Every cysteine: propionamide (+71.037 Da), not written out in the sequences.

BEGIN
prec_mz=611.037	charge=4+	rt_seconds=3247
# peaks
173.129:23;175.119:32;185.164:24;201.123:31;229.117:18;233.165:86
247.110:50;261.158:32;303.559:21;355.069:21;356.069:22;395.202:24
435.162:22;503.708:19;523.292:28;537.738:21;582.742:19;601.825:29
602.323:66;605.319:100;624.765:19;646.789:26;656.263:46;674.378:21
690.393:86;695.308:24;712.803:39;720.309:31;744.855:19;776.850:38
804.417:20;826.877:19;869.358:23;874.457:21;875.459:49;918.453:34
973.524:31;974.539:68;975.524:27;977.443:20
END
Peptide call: KFLLDGDEVIM[Oxidation]TGHCQGDGYR
Estimated confidence: 99%
Molecular formula: C104H161N29O35S2; Calculated monoisotopic mass: 2440.1151 Da; Explained intensity: 25%; Bonds covered: 10 of 20; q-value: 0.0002; Taxon: Bos taurus; Measured neutral mass: 2440.119 Da; Residues whose order the peaks leave open: K1-G6, D7-E8, T12-G13, Q16-D18, G19-Y20
Explained peaks: {"y1": 175.119, "y4-NH3 2+": 247.110, "y3": 395.202, "y8 2+": 503.708, "y10 2+": 582.742, "y11 2+": 656.263, "b6": 674.378, "y6": 695.308, "y12 2+": 712.803, "y7": 869.358, "b8": 918.453}

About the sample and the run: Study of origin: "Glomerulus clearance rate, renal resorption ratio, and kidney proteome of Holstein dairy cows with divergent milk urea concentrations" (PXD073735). Origin (species): Bos taurus. Experimental condition: strain: German Holstein; material: kidney cortex and medulla; medium: total mixed ration, 15% crude protein. Cleavage enzyme: trypsin. Spectra from Q Exactive HF.